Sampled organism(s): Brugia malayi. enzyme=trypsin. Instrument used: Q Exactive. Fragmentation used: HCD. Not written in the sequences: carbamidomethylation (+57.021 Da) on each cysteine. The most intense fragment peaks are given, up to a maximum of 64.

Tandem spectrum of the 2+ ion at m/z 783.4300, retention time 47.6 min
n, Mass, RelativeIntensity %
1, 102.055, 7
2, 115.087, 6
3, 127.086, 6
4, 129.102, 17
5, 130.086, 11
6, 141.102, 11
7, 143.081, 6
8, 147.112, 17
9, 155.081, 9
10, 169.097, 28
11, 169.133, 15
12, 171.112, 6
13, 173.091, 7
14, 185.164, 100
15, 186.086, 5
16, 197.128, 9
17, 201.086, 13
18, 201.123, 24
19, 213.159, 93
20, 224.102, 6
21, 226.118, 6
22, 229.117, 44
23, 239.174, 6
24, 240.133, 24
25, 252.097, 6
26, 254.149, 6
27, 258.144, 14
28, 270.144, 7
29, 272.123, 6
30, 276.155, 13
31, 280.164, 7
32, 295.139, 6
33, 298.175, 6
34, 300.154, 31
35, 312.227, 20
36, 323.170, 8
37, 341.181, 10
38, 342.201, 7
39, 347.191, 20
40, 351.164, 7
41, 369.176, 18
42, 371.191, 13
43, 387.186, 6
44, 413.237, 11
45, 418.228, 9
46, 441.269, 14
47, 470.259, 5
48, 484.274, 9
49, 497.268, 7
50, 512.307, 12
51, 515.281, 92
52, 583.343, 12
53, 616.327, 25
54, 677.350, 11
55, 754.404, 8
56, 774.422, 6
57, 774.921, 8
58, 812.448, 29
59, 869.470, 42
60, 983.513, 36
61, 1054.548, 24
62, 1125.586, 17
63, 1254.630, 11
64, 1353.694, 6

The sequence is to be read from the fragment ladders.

The precursor's neutral mass is 1564.845 Da, given m/z 783.4300 and charge 2+.

y series, C-terminal residue first, counted from water plus a proton (19.018):
y1 147.112: +128.094 = K
y2 276.155: +129.043 = E
y3 347.191: +71.036 = A
y4 418.228: +71.037 = A
y5 515.281: +97.053 = P
y6 616.327: +101.046 = T
y8 812.448: +196.121 = possibly P + V
y9 869.470: +57.022 = G
y10 983.513: +114.043 = N
y11 1054.548: +71.035 = A
y12 1125.586: +71.038 = A
y13 1254.630: +129.044 = E
y14 1353.694: +99.064 = V
Whole peptide (MH+) minus the last y ion: 212.16 = possibly L/I + V

b ladder, read from the N-terminal end, beginning with a proton (1.007):
b2 213.159: +212.152 = possibly L/I + V
b3 312.227: +99.068 = V
b4 441.269: +129.042 = E
b5 512.307: +71.038 = A
b6 583.343: +71.036 = A
b8 754.404: +171.061 = possibly G + N

Together the steps give [gap 212.152]VEAANG[gap 196.121]TPAAEK, with each open stretch written as its mass.

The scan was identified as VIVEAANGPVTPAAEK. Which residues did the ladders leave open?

VI accounts for the 212.152 gap (calc. 212.152).
PV accounts for the 196.121 gap (calc. 196.121).
The whole peptide comes to 1564.846 Da, against 1564.845 measured.

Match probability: 99%
Peak labels: y1 at 147.112 | y2 at 276.155 | y3 at 347.191 | y4 at 418.228 | y5 at 515.281 | y6 at 616.327 | y8 at 812.448 | y9 at 869.470 | y10 at 983.513 | y11 at 1054.548 | y12 at 1125.586 | y13 at 1254.630 | y14 at 1353.694 | y14 2+ at 677.350 | b2 at 213.159 | b3 at 312.227 | b4 at 441.269 | b5 at 512.307 | b6 at 583.343 | b8 at 754.404 | y1-H2O at 129.102 | y1-NH3 at 130.086 | y2-H2O at 258.144 | y5-H2O at 497.268 | a2 at 185.164 | p-H2O 2+ at 774.422 | p-NH3 2+ at 774.921 | internal AA-CO at 115.087 | internal GP-CO at 127.086 | internal PA-CO at 141.102 | internal AA at 143.081 | internal GP at 155.081 | internal PA at 169.097 | internal PV-CO at 169.133 | internal EA-CO at 173.091 | internal AN at 186.086 | internal PV at 197.128 | internal EA at 201.086 | internal VT at 201.123 | internal VE at 229.117 | internal PAA at 240.133 | internal GPV at 254.149 | internal TPA at 270.144 | internal EAA at 272.123 | internal PVT-H2O at 280.164 | internal PVT at 298.175 | internal VEA at 300.154 | internal TPAA at 341.181 | internal IVE at 342.201 | internal PAAE at 369.176 | internal VEAA at 371.191 | internal IVEA at 413.237 | imm(E) at 102.055